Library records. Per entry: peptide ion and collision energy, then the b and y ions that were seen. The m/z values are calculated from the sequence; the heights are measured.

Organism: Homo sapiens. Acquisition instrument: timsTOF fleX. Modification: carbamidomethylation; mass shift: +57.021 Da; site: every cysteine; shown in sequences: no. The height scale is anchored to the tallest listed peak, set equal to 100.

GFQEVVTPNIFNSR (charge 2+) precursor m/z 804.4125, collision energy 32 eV
mz 333.156 int 59.0 assignment b3
mz 376.194 int 46.8 assignment y3
mz 462.198 int 54.0 assignment b4
mz 523.262 int 70.5 assignment y4
mz 561.267 int 48.2 assignment b5
mz 636.346 int 38.1 assignment y5
mz 660.335 int 45.3 assignment b6
mz 750.389 int 13.0 assignment y6
mz 761.383 int 89.2 assignment b7
mz 847.442 int 81.3 assignment y7
mz 858.436 int 46.8 assignment b8
mz 948.490 int 58.3 assignment y8
mz 1047.558 int 100.0 assignment y9
mz 1085.563 int 48.2 assignment b10
mz 1146.627 int 40.3 assignment y10
mz 1275.669 int 36.0 assignment y11

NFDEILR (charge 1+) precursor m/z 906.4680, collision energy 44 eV
mz 288.203 int 45.2 assignment y2
mz 377.146 int 44.4 assignment b3
mz 506.188 int 39.7 assignment b4
mz 530.330 int 100.0 assignment y4
mz 619.272 int 22.2 assignment b5
mz 645.357 int 37.3 assignment y5
mz 732.356 int 7.9 assignment b6

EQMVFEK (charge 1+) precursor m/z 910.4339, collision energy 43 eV
mz 258.108 int 69.4 assignment b2
mz 389.149 int 47.9 assignment b3
mz 423.224 int 62.3 assignment y3
mz 488.217 int 100.0 assignment b4
mz 522.292 int 44.9 assignment y4
mz 635.286 int 57.1 assignment b5
mz 653.333 int 43.9 assignment y5
mz 764.328 int 52.1 assignment b6
mz 781.391 int 80.6 assignment y6